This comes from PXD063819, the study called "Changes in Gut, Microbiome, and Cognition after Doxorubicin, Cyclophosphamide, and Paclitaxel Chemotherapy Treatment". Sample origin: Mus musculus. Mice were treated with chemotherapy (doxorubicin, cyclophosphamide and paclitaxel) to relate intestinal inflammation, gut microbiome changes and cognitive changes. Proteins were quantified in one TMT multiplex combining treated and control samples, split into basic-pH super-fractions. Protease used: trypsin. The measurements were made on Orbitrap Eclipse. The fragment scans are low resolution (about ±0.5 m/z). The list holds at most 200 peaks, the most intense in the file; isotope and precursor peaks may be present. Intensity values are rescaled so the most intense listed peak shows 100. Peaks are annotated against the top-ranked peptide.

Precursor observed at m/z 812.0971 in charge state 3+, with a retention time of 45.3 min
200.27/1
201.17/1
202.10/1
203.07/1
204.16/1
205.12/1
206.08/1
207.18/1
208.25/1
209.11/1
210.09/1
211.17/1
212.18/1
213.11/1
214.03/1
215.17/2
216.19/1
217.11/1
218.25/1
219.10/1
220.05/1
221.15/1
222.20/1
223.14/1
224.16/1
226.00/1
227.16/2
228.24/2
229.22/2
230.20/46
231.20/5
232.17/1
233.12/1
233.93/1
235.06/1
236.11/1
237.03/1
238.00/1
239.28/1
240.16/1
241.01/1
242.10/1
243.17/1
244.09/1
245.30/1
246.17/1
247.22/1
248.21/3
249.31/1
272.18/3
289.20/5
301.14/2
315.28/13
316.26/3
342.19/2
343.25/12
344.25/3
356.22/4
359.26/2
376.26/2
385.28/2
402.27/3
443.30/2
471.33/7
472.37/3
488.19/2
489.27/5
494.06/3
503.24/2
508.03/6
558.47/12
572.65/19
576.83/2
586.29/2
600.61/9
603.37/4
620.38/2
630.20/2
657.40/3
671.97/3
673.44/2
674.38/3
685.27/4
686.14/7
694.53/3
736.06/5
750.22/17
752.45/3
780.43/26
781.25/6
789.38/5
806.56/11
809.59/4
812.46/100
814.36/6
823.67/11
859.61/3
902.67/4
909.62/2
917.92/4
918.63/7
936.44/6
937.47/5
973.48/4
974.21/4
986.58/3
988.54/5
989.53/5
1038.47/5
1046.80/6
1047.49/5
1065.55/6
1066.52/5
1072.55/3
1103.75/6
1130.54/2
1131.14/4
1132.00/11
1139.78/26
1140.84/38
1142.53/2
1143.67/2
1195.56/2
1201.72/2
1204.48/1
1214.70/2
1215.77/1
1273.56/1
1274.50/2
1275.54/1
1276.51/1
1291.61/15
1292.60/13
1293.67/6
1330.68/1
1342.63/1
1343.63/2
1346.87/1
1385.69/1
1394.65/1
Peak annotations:
mz,ion
289.20,y3 +GGR
402.27,y4 +L
489.27,y5 +S
245.30,y5++
603.37,y6 +N
789.38,y7 +W
936.44,y8 +F
1065.55,y9 +E
1291.61,y11 +PE
917.92,y14++ +GK[TMT6plex]E
1046.80,y16++ +QE
343.25,b1 +[TMT6plex]-I
471.33,b2 +Q
657.40,b4 +EG
508.03,b5++ +K[TMT6plex]
1143.67,b6 +E
572.65,b6++
685.27,b8++ +PE
750.22,b9++ +E
823.67,b10++ +F
1130.54,b16++
215.17,y2-NH3
272.18,y3-NH3
385.28,y4-NH3
586.29,y6-NH3
1047.49,y9-H2O
1273.56,y11-H2O
315.28,a1
443.30,a2
1066.52,y9 13C
1292.60,y11 13C
Putative peptide: [TMT6plex]-IQEGK[TMT6plex]EPEEFWNSLGGR [confident]
PTMs: a TMT 6/10/11-plex tag on the N-terminus and a TMT 6/10/11-plex tag on K5
Chemical formula: C103[13C]8H170N26[15N]2O33
Monoisotopic mass: 2433.2694 Da
Intensity explained: 29%
Bond coverage: 14 of 16
Protein match: Scinderin (Scin, Q60604)
Protein's organism: Mus musculus
Residues the ladder does not order: P7-E8